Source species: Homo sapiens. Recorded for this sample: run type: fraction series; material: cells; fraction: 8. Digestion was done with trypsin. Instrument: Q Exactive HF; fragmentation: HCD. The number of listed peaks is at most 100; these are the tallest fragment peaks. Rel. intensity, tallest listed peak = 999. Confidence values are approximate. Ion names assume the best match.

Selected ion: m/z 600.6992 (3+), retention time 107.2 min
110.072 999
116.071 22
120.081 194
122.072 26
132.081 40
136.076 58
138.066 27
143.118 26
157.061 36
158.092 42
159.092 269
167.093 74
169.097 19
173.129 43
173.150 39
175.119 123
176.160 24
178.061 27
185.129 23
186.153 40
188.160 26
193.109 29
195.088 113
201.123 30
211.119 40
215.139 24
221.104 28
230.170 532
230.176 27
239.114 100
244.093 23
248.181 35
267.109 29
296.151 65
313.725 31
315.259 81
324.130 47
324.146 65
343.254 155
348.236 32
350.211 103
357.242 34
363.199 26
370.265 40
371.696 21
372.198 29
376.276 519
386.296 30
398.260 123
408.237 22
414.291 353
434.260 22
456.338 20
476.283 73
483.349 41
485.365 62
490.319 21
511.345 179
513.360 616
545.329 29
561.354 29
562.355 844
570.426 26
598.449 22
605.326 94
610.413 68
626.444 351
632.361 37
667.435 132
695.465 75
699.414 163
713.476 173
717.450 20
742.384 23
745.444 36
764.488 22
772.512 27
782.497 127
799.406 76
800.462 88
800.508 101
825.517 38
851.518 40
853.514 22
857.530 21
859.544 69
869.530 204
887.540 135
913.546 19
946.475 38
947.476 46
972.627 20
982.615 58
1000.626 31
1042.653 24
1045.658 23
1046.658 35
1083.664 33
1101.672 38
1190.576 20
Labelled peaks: y1 +K[TMT6plex] (376.276) | y2 +W (562.355) | y3 +H (699.414) | y3++ (350.211) | y4 +T (800.462) | y5 +L (913.546) | b1 +[TMT6plex]-L (343.254) | b2 +A (414.291) | b3 +V (513.360) | b4 +L (626.444) | b5 +S (713.476) | b6 +S (800.508) | b7 +S (887.540) | b8 +L (1000.626) | b9 +T (1101.672) | y2-NH3 (545.329) | b5-H2O (695.465) | b6-H2O (782.497) | b7-H2O (869.530) | b8-H2O (982.615) | b9-H2O (1083.664) | a1 (315.259) | a2 (386.296) | a3 (485.365) | a4 (598.449) | a6 (772.512) | a7 (859.544) | a8 (972.627) | int LS-CO (173.129) | int LS (201.123) | int TH-CO (211.119) | int LT (215.139) | int TH-H2O (221.104) | int TH (239.114) | int HW-CO (296.151) | int HW (324.146) | immonium H (110.072) | immonium W (159.092) | whole tag (230.170)
Proposed peptide: [TMT6plex]-LAVLSSSLTHWK[TMT6plex]
Estimated probability: 99%
PTMs: a TMT 6/10/11-plex tag on the N-terminus and a TMT 6/10/11-plex tag on K12; Formula: C78[13C]8H140N18[15N]2O21; Theoretical neutral mass: 1799.0711 Da; Precursor error: +2.6 ppm; Matched intensity: 71%; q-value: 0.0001; Source protein: Ragulator complex protein LAMTOR1 (LAMTOR1, Q6IAA8); Residues: 92-103; Species: Homo sapiens; Neutral mass: 1799.076 Da; Order not shown by the fragments: none